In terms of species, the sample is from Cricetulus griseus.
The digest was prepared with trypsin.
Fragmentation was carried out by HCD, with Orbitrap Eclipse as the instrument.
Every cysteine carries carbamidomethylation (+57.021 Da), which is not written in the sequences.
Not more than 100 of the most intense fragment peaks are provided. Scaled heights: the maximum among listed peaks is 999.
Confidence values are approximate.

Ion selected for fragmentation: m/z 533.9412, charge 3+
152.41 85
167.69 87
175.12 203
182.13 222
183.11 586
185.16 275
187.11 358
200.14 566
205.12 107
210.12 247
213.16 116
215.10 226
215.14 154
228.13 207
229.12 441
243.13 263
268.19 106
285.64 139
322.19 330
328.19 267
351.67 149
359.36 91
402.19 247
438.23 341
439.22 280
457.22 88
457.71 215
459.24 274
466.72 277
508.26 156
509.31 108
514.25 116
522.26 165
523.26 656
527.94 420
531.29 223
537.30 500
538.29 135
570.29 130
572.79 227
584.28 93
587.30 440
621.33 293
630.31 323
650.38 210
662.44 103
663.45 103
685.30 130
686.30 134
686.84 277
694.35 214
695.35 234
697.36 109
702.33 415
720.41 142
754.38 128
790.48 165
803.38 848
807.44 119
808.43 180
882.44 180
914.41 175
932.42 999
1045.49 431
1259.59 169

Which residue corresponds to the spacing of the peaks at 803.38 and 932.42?
Here the gap is 129.04, a match for glutamate (E) with its residue mass of 129.04.

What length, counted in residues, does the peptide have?
13 amino acid residues.

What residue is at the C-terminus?
Arginine (R).

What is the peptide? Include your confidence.
- QVIDVLETDQHFR (very strong, 99%)

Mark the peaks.
175.12 y1, 187.11 internal DV-CO, 200.14 a2, 210.12 b2-H2O, 215.10 internal DV, 215.14 internal LE-CO, 228.13 b2, 229.12 internal ID, 243.13 internal LE, 285.64 y4-NH3++, 322.19 y2, 328.19 internal VID, 351.67 y5++, 402.19 y6++, 438.23 b4-H2O, 439.22 b4-NH3, 457.71 y7-H2O++, 459.24 y3, 466.72 y7++, 514.25 y8-H2O++, 523.26 y8++, 527.94 precursor-H2O+++, 537.30 b5-H2O, 538.29 b5-NH3, 570.29 y4-NH3, 572.79 y9++, 587.30 y4, 630.31 y10++, 650.38 b6-H2O, 685.30 y5-NH3, 686.84 y11++, 702.33 y5, 803.38 y6, 914.41 y7-H2O, 932.42 y7, 1045.49 y8, 1259.59 y10
Probably co-isolated: LVRPPVQIYGIEGR/3 at m/z 532.98, with 213.16 b2, 531.29 y5, 662.44 b6, 694.35 y6, 807.44 y7